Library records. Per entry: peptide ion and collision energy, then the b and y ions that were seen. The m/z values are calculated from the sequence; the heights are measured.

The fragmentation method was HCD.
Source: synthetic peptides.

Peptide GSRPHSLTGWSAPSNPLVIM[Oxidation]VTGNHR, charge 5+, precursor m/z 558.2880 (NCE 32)
145.061: 4.0 <b(2)> | 175.119: 25.0 <y(1)> |
268.140: 4.0 <b(5)^2+> | 292.649: 7.0 <y(5)^2+> |
301.162: 8.0 <b(3)> | 311.656: 15.0 <b(6)^2+> |
312.178: 7.0 <y(2)> | 315.164: 3.0 <y(8)^3+> |
342.183: 4.0 <y(6)^2+> | 368.198: 11.0 <b(7)^2+> |
415.701: 14.0 <y(7)^2+> | 418.233: 24.0 <y(11)^3+> |
418.722: 10.0 <b(8)^2+> | 426.221: 9.0 <y(3)> |
447.233: 23.0 <b(9)^2+> | 472.243: 21.0 <y(8)^2+> |
483.242: 41.0 <y(4)> | 485.258: 4.0 <y(13)^3+> |
517.608: 18.0 <y(14)^3+> | 521.777: 24.0 <y(9)^2+> |
535.274: 15.0 <b(5)> | 540.273: 42.0 <b(10)^2+> |
541.287: 19.0 <y(15)^3+> | 578.319: 14.0 <y(10)^2+> |
583.789: 69.0 <b(11)^2+> | 584.290: 100.0 <y(5)> |
619.307: 50.0 <b(12)^2+> | 622.306: 9.0 <b(6)> |
626.845: 70.0 <y(11)^2+> | 632.325: 3.0 <y(17)^3+> |
653.346: 8.0 <b(19)^3+> | 683.358: 47.0 <y(6)> |
683.867: 10.0 <y(12)^2+> | 711.350: 10.0 <b(14)^2+> |
727.383: 9.0 <y(13)^2+> | 735.390: 19.0 <b(7)> |
768.371: 14.0 <b(15)^2+> | 775.909: 28.0 <y(14)^2+> |
830.394: 31.0 <y(7)> | 836.437: 5.0 <b(8)> |
873.440: 7.0 <b(17)^2+> | 893.459: 14.0 <b(9)> |
943.478: 34.0 <y(8)> | 979.516: 6.0 <b(19)^2+> |
1042.546: 15.0 <y(9)> | 1079.538: 5.0 <b(10)> |
1166.570: 4.0 <b(11)> | 1237.607: 11.0 <b(12)> |
1238.624: 8.0 <b(24)^2+> | 1252.683: 3.0 <y(11)>

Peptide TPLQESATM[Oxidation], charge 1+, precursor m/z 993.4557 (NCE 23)
166.053: 2.0 <y(1)> | 267.101: 6.0 <y(2)> |
312.192: 3.0 <b(3)> | 338.138: 4.0 <y(3)> |
425.170: 7.0 <y(4)> | 440.250: 35.0 <b(4)> |
554.213: 18.0 <y(5)> | 569.293: 89.0 <b(5)> |
656.325: 48.0 <b(6)> | 682.271: 31.0 <y(6)> |
727.362: 100.0 <b(7)> | 795.355: 22.0 <y(7)> |
828.410: 84.0 <b(8)> | 892.408: 12.0 <y(8)>

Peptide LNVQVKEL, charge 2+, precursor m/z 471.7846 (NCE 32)
132.102: 81.0 <y(1)> | 228.134: 100.0 <b(2)> |
327.203: 30.0 <b(3)> | 389.239: 39.0 <y(3)> |
488.308: 26.0 <y(4)> | 616.366: 19.0 <y(5)> |
715.435: 24.0 <y(6)> | 829.478: 11.0 <y(7)>

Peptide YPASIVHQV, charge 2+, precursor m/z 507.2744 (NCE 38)
118.086: 4.0 <y(1)> | 246.145: 25.0 <y(2)> |
261.123: 26.0 <b(2)> | 332.160: 6.0 <b(3)> |
383.204: 100.0 <y(3)> | 419.193: 3.0 <b(4)> |
425.743: 14.0 <y(8)^2+> | 482.272: 22.0 <y(4)> |
532.277: 3.0 <b(5)> | 595.356: 7.0 <y(5)> |
631.345: 3.0 <b(6)> | 682.388: 35.0 <y(6)> |
753.425: 47.0 <y(7)> | 768.404: 3.0 <b(7)> |
850.478: 10.0 <y(8)>

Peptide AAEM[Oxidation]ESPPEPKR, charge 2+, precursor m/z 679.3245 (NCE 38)
143.081: 15.0 <b(2)> | 175.119: 15.0 <y(1)> |
272.124: 14.0 <b(3)> | 362.211: 14.0 <y(6)^2+> |
400.267: 33.0 <y(3)> | 405.727: 2.0 <y(7)^2+> |
419.159: 6.0 <b(4)> | 529.309: 3.0 <y(4)> |
543.766: 3.0 <y(9)^2+> | 548.202: 2.0 <b(5)> |
608.287: 2.0 <y(10)^2+> | 626.362: 22.0 <y(5)> |
635.234: 2.0 <b(6)> | 643.806: 1.0 <y(11)^2+> |
723.415: 100.0 <y(6)> | 810.447: 42.0 <y(7)> |
939.489: 25.0 <y(8)> | 1086.525: 3.0 <y(9)>

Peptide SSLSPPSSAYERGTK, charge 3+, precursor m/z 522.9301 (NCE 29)
175.071: 9.0 <b(2)> | 288.155: 4.0 <b(3)> |
375.187: 4.0 <b(4)> | 499.749: 1.0 <y(9)^2+> |
548.275: 19.0 <y(10)^2+> | 596.801: 100.0 <y(11)^2+> |
631.804: 2.0 <b(12)^2+> | 640.318: 38.0 <y(12)^2+> |
696.859: 5.0 <y(13)^2+> | 753.389: 2.0 <y(6)> |
824.426: 2.0 <y(7)> | 911.458: 3.0 <y(8)> |
998.490: 5.0 <y(9)> | 1095.543: 16.0 <y(10)>

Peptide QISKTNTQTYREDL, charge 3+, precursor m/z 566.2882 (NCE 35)
132.102: 20.0 <y(1)> | 242.150: 4.0 <b(2)> |
247.129: 5.0 <y(2)> | 532.273: 19.0 <y(4)> |
684.841: 6.0 <y(11)^2+> | 695.336: 58.0 <y(5)> |
728.357: 20.0 <y(12)^2+> | 773.415: 5.0 <b(7)> |
784.899: 4.0 <y(13)^2+> | 796.384: 100.0 <y(6)> |
924.442: 28.0 <y(7)> | 1025.490: 12.0 <y(8)> |
1139.533: 9.0 <y(9)> | 1240.580: 14.0 <y(10)>

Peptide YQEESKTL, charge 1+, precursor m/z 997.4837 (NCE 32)
292.129: 100.0 <b(2)> | 361.245: 28.0 <y(3)> |
421.172: 54.0 <b(3)> | 448.277: 25.0 <y(4)> |
550.214: 38.0 <b(4)> | 577.319: 14.0 <y(5)> |
637.246: 17.0 <b(5)> | 706.362: 21.0 <y(6)> |
765.341: 21.0 <b(6)> | 866.389: 55.0 <b(7)>

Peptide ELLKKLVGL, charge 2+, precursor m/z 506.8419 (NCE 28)
132.102: 32.0 <y(1)> | 189.123: 85.0 <y(2)> |
243.134: 70.0 <b(2)> | 288.192: 21.0 <y(3)> |
329.237: 5.0 <y(6)^2+> | 356.218: 9.0 <b(3)> |
385.779: 66.0 <y(7)^2+> | 401.276: 4.0 <y(4)> |
412.784: 10.0 <b(7)^2+> | 441.295: 29.0 <b(8)^2+> |
442.321: 50.0 <y(8)^2+> | 529.371: 46.0 <y(5)> |
612.408: 8.0 <b(5)> | 657.466: 79.0 <y(6)> |
725.492: 25.0 <b(6)> | 770.550: 100.0 <y(7)> |
824.560: 38.0 <b(7)> | 881.582: 5.0 <b(8)>

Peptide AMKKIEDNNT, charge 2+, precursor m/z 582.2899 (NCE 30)
120.066: 40.0 <y(1)> | 203.085: 50.0 <b(2)> |
234.108: 38.0 <y(2)> | 465.739: 22.0 <b(8)^2+> |
481.251: 24.0 <y(8)^2+> | 522.761: 100.0 <b(9)^2+> |
572.359: 35.0 <b(5)> | 701.401: 50.0 <b(6)> |
816.428: 22.0 <b(7)> | 833.400: 26.0 <y(7)> |
930.471: 28.0 <b(8)> | 961.495: 25.0 <y(8)>